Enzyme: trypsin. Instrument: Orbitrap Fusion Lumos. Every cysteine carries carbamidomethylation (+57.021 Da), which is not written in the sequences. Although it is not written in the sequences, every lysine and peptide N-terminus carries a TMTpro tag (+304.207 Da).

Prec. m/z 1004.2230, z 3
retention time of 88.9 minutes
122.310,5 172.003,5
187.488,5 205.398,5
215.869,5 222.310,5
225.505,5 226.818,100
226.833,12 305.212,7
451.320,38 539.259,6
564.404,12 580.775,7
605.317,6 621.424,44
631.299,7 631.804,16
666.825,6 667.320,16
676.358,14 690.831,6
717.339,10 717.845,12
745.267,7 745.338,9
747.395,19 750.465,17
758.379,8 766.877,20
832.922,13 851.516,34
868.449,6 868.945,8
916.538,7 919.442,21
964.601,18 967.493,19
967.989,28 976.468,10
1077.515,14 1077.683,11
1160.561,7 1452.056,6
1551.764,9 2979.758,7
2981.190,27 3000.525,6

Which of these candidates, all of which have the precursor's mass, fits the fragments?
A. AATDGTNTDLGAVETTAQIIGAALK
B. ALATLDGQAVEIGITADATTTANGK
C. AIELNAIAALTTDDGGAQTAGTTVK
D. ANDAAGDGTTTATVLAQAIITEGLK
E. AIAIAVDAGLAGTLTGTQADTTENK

D
Tally of matched b and y ions: 2 for A, 1 for B, 2 for C, 13 for D and 1 for E.

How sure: near certain
Peaks accounted for: 305.21 = intact tag; 451.32 = y1; 564.40 = y2; 605.32 = b3; 621.42 = y3; 676.36 = b4; 747.40 = b5; 750.47 = y4; 851.52 = y5; 919.44 = b7; 964.60 = y6; 976.47 = b8; 1077.52 = b9; 1077.68 = y7; 1160.56 = b10-H2O